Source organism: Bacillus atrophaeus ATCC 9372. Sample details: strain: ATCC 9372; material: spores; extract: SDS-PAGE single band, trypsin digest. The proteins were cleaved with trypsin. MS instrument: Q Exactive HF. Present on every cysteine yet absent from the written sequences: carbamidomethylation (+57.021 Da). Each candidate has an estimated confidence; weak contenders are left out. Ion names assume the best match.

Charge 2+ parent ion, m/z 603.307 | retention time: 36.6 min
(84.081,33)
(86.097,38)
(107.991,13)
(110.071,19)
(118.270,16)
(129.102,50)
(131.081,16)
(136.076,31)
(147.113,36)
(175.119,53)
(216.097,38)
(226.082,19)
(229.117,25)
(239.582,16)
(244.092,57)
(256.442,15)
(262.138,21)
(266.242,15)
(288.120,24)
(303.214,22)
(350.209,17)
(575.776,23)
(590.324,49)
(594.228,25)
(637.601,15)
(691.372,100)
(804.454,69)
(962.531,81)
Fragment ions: y(1) (175.119), y(6) (590.324), y(7) (691.372), y(8) (804.454), y(10) (962.531), b(2) (244.092), b(2)-H2O (226.082), a(2) (216.097), internal EGT (288.120), imm. L/I (86.097)
Candidate sequences:
1. NEGTLTSTGAVR	90%
Calculated monoisotopic mass: 1204.6048 Da | Matched intensity: 56% | Bonds covered: 5 of 11 | Protein: Phosphoenolpyruvate carboxykinase (ATP) (pckA, A0ABM5M016) | Residues: 36-47 | Order taken from the database: N1-E2, G3-T4, S7-V11